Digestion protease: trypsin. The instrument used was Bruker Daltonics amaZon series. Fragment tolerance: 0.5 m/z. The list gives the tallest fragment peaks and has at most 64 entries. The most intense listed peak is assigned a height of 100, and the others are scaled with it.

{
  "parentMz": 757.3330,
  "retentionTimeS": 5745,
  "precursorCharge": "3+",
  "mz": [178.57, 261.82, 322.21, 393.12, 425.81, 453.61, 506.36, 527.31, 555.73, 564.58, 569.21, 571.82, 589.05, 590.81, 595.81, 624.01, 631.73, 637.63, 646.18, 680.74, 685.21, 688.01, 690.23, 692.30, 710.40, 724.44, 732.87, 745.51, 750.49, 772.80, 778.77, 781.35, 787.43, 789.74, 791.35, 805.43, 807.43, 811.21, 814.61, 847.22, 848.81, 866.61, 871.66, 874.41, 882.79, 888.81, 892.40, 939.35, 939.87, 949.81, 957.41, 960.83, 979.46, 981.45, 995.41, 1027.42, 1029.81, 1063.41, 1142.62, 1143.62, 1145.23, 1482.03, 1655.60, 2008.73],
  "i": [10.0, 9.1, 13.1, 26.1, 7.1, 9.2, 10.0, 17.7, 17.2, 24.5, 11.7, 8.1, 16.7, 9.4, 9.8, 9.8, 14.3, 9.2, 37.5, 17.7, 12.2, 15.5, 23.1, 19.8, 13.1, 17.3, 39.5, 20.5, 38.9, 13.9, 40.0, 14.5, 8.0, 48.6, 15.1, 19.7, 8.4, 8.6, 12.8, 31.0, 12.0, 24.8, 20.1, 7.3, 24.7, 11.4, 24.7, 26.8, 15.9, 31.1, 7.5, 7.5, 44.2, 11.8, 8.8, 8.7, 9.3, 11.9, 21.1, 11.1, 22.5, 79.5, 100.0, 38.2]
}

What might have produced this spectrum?
1. IHAKEDSESMYSSIDALMDK [confident]

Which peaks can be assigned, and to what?
789.74 -> b14++; 979.46 -> y9; 2008.73 -> b18; 646.18 -> b11++; 847.22 -> b15++; 939.35 -> b17++; 393.12 -> y3; 882.79 -> b16++; 892.40 -> y8; 564.58 -> b10++; 690.23 -> b12++; 1142.62 -> y10; 745.51 -> y13++; 692.30 -> y6; 805.43 -> y7; 680.74 -> y12++ or b12-H2O++; 724.44 -> b13-H2O++; 555.73 -> b10-H2O++; 589.05 -> b16+++; 781.35 -> b7; 322.21 -> b3; 1143.62 -> y10 M+1; 506.36 -> y4; 571.82 -> y10++; 787.43 -> y7-H2O